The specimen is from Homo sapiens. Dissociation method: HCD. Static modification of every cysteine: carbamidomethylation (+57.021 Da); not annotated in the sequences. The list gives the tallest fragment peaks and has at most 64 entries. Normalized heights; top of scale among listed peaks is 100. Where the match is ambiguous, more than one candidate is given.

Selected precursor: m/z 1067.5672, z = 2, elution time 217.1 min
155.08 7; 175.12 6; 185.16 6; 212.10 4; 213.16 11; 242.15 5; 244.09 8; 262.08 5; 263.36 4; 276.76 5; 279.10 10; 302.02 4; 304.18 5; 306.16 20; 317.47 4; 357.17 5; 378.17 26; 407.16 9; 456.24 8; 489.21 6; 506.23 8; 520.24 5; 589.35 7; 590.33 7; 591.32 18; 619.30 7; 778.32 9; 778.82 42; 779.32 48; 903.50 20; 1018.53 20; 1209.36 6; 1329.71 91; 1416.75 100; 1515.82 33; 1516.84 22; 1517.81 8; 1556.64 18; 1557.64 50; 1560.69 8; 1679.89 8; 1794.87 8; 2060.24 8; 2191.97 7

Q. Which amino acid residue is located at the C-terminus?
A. That is arginine (R).

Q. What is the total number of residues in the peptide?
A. 19 residues.

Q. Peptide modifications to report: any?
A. Modifications to report: none.

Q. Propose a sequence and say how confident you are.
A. VLQDYVSPTLDLSNPAVFR
How sure: 99%

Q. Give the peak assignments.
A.
mz,ion
1416.75,y13+
1329.71,y12+
1515.82,y14+
378.17,internal DYV
903.50,y8+
1018.53,y9+
591.32,a5+
213.16,b2+
279.10,internal DY
407.16,internal QDY
456.24,b4+
244.09,internal QD
506.23,internal QDYV
589.35,y5+
619.30,b5+
185.16,a2+
175.12,y1+
242.15,internal LQ
304.18,y2-H2O+
212.10,internal NP

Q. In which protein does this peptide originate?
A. Neurobeachin-like protein 2 (NBEAL2, Q6ZNJ1), residues 2102 to 2120.

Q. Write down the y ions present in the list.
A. y1, y5, y8, y9, y12, y13 and y14.